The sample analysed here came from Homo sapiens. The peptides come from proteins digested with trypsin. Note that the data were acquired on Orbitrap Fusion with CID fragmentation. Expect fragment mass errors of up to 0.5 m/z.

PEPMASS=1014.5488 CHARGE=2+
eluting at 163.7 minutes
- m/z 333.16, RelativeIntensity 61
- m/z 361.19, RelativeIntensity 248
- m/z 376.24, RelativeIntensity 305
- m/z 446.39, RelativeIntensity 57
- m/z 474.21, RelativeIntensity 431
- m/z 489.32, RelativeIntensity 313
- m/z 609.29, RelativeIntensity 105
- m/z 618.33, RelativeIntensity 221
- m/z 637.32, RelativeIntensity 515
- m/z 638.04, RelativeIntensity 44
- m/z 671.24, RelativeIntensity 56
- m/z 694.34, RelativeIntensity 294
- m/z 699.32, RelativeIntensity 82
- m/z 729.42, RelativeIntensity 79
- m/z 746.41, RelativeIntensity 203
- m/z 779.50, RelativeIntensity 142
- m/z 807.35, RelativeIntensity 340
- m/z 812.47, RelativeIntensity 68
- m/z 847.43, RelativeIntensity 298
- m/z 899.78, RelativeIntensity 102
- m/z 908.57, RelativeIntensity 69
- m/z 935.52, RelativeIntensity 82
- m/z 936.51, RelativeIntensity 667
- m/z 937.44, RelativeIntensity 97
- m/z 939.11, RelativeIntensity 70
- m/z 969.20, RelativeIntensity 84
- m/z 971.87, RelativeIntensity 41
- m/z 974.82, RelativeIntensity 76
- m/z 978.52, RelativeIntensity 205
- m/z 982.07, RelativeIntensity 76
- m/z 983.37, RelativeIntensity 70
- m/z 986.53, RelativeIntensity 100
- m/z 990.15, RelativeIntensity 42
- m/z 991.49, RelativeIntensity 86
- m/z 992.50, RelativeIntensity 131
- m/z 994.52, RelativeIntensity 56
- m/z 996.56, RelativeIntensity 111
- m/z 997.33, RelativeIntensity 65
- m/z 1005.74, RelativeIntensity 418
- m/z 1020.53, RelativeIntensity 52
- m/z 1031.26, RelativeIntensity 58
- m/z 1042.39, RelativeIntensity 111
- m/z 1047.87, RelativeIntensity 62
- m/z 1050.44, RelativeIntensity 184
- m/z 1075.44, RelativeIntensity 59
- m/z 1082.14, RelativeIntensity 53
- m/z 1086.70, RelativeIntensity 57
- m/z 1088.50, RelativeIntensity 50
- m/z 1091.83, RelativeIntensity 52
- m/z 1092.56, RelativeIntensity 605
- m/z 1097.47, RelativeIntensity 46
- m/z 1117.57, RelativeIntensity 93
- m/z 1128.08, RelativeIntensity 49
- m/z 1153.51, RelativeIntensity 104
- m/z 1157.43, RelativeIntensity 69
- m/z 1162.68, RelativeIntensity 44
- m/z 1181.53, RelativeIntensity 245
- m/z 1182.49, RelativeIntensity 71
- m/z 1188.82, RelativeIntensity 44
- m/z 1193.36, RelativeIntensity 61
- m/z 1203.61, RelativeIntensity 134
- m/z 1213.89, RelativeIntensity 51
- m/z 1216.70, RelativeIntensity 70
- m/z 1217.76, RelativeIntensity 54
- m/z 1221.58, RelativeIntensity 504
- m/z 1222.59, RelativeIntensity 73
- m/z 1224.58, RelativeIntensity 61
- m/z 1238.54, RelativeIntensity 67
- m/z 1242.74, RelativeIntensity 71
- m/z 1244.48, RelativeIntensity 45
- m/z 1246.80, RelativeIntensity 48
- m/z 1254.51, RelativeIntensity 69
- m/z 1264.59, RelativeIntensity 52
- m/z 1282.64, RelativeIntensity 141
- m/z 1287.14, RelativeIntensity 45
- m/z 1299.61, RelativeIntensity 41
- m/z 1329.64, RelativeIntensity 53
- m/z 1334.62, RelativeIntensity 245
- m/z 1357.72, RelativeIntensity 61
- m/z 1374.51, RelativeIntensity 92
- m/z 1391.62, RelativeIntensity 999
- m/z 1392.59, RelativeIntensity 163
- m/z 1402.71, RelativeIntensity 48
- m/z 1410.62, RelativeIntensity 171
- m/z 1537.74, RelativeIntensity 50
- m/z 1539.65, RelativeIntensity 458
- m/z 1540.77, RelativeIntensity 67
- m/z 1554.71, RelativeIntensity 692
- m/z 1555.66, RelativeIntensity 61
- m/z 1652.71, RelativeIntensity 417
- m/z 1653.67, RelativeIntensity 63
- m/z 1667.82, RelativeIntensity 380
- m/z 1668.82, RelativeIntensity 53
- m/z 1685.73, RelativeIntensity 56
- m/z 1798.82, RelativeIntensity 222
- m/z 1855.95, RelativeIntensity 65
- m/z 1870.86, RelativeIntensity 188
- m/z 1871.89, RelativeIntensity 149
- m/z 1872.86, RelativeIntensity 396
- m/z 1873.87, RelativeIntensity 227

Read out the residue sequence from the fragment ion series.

The neutral mass of the precursor (m/z 1014.5488, 2+) is 2027.083 Da.

Reading the y ions from the C-terminus, with water plus a proton (19.018) as the start:
y1 376.24: +357.22 = K(+229.16)
y2 489.32: +113.08 = L/I
y3 618.33: +129.01 = E
y4 746.41: +128.08 = Q
y5 847.43: +101.02 = T
y6 978.52: +131.09 = M
y7 1092.56: +114.04 = N
y8 1221.58: +129.02 = E
y9 1334.62: +113.04 = L/I
y10 1391.62: +57.00 = G
y11 1554.71: +163.09 = Y
y12 1667.82: +113.11 = L/I
Last y ion to whole peptide (MH+): 360.27 = M with the terminal +229.16

b series (read from the N-terminus; start 1.007, a proton):
b1 361.19: +360.18 = M with the terminal +229.16
b2 474.21: +113.02 = L/I
b3 637.32: +163.11 = Y
b4 694.34: +57.02 = G
b5 807.35: +113.01 = L/I
b6 936.51: +129.16 = E
b7 1050.44: +113.93 = N
b8 1181.53: +131.09 = M
b9 1282.64: +101.11 = T
b10 1410.62: +127.98 = Q
b11 1539.65: +129.03 = E
b12 1652.71: +113.06 = L/I
The last b ion falls 357.37 short of MH+ minus water, which corresponds to K(+229.16)

Result: [+229.1629]-MLYGLENMTQELK[+229.1629], 2027.084 Da (calculated). The masses do not tell L from I, so that choice is not read from the ladders.

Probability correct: 99%
Labelled peaks:
376.24,y(1)
489.32,y(2)
618.33,y(3)
746.41,y(4)
847.43,y(5)
978.52,y(6)
1092.56,y(7)
1221.58,y(8)
1334.62,y(9)
1391.62,y(10)
1554.71,y(11)
1667.82,y(12)
361.19,b(1)
474.21,b(2)
637.32,b(3)
694.34,b(4)
807.35,b(5)
936.51,b(6)
1050.44,b(7)
1181.53,b(8)
1282.64,b(9)
1410.62,b(10)
1539.65,b(11)
1652.71,b(12)
729.42,y(4)-NH3
1075.44,y(7)-NH3
1203.61,y(8)-H2O
1537.74,y(11)-NH3
1264.59,b(9)-H2O
333.16,a(1)
446.39,a(2)
609.29,a(3)
779.50,a(5)
1153.51,a(8)
1005.74,precursor-H2O²⁺
937.44,b(6) M+1
1182.49,b(8) M+1
1222.59,y(8) M+1
1540.77,b(11) M+1
1555.66,y(11) M+1
1653.67,b(12) M+1
1668.82,y(12) M+1